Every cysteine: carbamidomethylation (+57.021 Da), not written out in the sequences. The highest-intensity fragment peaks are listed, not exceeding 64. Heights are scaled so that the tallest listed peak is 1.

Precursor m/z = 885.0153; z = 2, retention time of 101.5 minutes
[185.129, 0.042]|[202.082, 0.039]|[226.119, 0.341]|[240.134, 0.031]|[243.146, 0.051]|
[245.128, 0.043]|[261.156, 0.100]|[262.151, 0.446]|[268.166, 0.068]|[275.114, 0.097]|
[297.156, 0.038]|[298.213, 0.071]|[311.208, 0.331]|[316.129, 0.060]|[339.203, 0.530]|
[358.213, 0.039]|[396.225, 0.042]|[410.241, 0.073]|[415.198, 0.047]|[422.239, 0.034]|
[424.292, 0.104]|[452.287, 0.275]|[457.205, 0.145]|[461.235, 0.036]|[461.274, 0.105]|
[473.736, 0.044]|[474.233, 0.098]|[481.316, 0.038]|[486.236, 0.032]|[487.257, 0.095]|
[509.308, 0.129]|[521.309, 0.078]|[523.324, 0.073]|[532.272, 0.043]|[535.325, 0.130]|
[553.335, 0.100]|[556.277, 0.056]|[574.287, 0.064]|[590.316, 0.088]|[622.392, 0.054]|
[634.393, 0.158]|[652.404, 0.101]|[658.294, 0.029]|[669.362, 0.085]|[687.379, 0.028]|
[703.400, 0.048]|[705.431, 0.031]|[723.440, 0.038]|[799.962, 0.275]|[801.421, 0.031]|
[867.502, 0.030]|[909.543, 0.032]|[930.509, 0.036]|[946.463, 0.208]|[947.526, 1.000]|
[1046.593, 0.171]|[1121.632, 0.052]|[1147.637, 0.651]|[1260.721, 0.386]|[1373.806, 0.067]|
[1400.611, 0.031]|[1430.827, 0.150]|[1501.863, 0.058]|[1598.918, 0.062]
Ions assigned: y2 +NK (261.16), y4 +SI (461.27), y5 +E (590.32), y6 +I (703.40), y8 +PF (947.53), y9 +V (1046.59), y10 +T (1147.64), y11 +I (1260.72), y12 +L (1373.81), y13 +G (1430.83), y14 +A (1501.86), y15 +P (1598.92), y15^2 (799.96), b3 +AVP (268.17), b4 +A (339.20), b5 +G (396.23), b6 +L (509.31), b7 +I (622.39), b8 +T (723.44), y2-H2O (243.15), b8-H2O (705.43), a4 (311.21), a6 (481.32), internal-PAG (226.12), internal-PF (245.13), internal-PFI (358.21), internal-PAGLI (452.29), internal-PFIE (487.26), internal-PAGLIT (553.34), internal-PFIES (574.29)
Best candidate: AVPAGLITVPFIESINK (0.99)
Molecular formula: C83H137N19O23; Monoisotopic mass: 1768.0135 Da; Matched intensity: 67%; Bond coverage: 12 of 16; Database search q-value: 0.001; Source protein: Cytochrome b6-f complex subunit 4 (petD, P23230); Organism: Chlamydomonas reinhardtii; Specificity: one end was not made by the enzyme; Residues the ladder does not order: A1-V2, P10-F11, S14-I15, N16-K17

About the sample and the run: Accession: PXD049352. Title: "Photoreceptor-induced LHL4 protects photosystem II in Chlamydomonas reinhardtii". Taxon: Chlamydomonas reinhardtii. The digest was prepared with trypsin. The peptides were measured on Orbitrap Exploris 480.